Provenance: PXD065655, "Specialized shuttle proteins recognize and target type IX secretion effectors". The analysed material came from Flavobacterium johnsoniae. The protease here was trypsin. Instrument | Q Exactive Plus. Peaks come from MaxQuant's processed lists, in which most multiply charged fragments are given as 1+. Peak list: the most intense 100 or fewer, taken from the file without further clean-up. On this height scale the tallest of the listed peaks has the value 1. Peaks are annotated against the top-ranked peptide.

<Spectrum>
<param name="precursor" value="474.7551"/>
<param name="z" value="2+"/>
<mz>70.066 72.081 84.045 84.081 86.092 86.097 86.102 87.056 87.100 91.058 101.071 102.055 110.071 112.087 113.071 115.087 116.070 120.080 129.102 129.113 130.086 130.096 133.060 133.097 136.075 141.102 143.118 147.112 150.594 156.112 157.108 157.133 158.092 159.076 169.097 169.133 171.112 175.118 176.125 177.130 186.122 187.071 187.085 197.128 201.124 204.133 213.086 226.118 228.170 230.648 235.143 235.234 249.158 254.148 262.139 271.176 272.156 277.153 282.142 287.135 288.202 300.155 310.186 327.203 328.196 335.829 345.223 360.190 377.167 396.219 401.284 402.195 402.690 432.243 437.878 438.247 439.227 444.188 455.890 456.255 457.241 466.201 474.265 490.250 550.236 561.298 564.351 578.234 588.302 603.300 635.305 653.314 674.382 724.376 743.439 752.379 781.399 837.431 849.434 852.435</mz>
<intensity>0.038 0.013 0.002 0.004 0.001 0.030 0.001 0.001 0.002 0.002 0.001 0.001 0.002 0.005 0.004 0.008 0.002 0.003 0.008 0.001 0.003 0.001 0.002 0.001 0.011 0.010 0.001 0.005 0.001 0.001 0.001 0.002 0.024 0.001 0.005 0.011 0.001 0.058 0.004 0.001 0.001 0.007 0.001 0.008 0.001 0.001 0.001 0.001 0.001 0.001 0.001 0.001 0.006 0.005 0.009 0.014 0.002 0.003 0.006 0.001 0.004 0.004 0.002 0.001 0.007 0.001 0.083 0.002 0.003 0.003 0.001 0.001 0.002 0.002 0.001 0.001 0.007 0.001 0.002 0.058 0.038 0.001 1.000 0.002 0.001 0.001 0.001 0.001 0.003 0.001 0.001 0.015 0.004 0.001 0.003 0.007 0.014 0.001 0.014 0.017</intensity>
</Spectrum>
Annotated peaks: 147.112 = y1, 262.139 = y2, 377.167 = y3, 490.250 = y4, 653.314 = y5, 752.379 = y6, 849.434 = y7, 197.128 = b2, 129.102 = y1-H2O, 130.086 = y1-NH3, 635.305 = y5-H2O, 169.133 = a2, 360.190 = PVY internal, 588.302 = PVYLD internal, 70.066 = P immonium, 72.081 = V immonium, 84.081 = K-NH3 immonium, 86.097 = L/I immonium, 136.075 = Y immonium, 87.100 = L/I immonium isotope
Rank 1: VPVYLDDK, 0.99
Mods: none | Chemical formula: C44H69N9O14 | Share of listed intensity explained: 11% | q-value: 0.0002 | Neutral mass: 947.496 Da | Stretches of unproven order: none